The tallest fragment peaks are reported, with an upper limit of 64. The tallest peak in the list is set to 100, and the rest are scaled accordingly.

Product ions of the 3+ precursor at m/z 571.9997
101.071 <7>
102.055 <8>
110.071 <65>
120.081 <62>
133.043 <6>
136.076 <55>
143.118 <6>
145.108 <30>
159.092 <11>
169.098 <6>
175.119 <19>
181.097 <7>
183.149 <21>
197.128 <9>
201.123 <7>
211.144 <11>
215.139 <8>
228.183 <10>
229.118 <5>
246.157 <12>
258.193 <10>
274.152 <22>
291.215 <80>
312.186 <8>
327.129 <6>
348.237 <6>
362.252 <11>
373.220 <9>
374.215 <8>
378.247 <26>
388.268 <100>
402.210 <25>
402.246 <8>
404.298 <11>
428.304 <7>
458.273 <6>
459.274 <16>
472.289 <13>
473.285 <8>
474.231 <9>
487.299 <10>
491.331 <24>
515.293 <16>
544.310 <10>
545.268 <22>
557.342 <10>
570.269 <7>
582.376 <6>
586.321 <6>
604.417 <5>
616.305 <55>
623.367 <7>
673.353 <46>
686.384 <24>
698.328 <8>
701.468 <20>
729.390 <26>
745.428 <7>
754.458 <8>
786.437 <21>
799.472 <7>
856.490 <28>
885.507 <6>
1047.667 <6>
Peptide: (+144.10)-NPLHLHLITDAVAR [weak]
Precursor neutral mass: 1712.977 Da
Fragment annotation: y1 (175.119); y2 (246.157); y7 (745.428); y7++ (373.220); y11++ (623.367); b6 (856.490); Imm-H (110.071)

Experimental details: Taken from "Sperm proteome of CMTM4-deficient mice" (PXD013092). The sample was sourced from Mus musculus. Sample details: material: sperm; itraq mix: Cmtm4 knockout and wild type. The digesting enzyme was trypsin. Note that the instrument was Q Exactive.